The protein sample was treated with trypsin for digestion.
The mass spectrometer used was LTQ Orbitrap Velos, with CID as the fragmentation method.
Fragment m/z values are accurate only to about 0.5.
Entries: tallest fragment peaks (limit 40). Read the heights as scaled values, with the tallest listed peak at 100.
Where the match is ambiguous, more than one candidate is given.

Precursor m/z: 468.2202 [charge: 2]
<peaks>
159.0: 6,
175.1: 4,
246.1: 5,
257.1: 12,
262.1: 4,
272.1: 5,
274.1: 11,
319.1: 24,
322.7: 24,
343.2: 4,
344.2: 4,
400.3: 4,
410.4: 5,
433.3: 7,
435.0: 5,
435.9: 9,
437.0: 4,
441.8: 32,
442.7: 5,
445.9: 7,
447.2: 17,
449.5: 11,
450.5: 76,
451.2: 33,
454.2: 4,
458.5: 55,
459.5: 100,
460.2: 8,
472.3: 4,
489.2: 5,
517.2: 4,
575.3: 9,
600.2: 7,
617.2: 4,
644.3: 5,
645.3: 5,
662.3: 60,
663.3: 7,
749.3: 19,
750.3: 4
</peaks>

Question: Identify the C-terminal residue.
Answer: Arginine, symbol R.

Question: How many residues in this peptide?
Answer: 8 residues long.

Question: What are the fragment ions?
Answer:
m/z 459.5: prec-H2O^2
m/z 662.3: y6
m/z 319.1: y3
m/z 322.7: y6-H2O^2
m/z 749.3: y7
m/z 447.2: y4
m/z 257.1: b2-NH3
m/z 274.1: b2
m/z 575.3: y5
m/z 600.2: b5-NH3
m/z 663.3: y6 isotope
m/z 489.2: b4
m/z 645.3: y6-NH3
m/z 644.3: y6-H2O
m/z 246.1: a2
m/z 262.1: y2
m/z 750.3: y7 isotope
m/z 617.2: b5
m/z 343.2: b3-H2O
m/z 175.1: y1

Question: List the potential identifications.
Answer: WSSQQGSR
Confidence: almost certain, 99%

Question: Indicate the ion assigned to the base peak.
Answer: Assignment for m/z 459.5: prec-H2O^2, i.e. the whole peptide after loss of water.

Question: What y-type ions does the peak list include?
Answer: y1, y2, y3, y4, y5, y6 and y7.

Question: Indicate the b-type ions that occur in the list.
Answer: b2, b4 and b5.